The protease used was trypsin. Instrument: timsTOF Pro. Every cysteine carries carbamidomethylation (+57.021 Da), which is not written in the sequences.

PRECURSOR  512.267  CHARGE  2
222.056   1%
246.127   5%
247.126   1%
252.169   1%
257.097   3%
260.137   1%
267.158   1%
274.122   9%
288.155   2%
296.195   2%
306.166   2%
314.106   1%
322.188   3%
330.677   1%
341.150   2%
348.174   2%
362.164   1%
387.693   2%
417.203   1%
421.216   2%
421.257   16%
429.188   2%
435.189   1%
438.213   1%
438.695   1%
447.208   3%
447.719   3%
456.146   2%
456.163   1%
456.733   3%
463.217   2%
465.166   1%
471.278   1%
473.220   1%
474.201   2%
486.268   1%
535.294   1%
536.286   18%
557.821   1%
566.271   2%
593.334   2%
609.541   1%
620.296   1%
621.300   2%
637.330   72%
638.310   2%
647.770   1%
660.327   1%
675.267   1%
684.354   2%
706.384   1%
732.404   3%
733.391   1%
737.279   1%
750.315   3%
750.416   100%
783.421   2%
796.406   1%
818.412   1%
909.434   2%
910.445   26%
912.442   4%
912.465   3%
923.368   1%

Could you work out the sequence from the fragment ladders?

With a charge of 2+, the precursor at m/z 512.267 amounts to 1022.519 Da as a neutral molecule.

Reading from the C-terminal end, the y series starts at water plus a proton (19.018):
y2 322.188: +303.170 = possibly F + R (order not shown)
y3 421.257: +99.069 = V
y4 536.286: +115.029 = D
y5 637.330: +101.044 = T
y6 750.416: +113.086 = L/I
y7 910.445: +160.029 = C(+57.02)
Remainder from the last y ion to MH+: 113.08 = L/I

Reading, N- to C-terminus: LCLTDV{303.170} (unresolved stretches are given as masses). Mass does not tell L from I, so L stands for either.

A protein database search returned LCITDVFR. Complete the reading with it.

303.170: FR, 303.170 by calculation
The peptide's calculated mass is 1022.522 Da.

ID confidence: 99%
Peak labels:
- 322.188: y2
- 421.257: y3
- 536.286: y4
- 637.330: y5
- 750.416: y6
- 910.445: y7
- 274.122: b2
- 732.404: y6-18
- 733.391: y6-17
- 246.127: a2
- 463.217: int. TDVF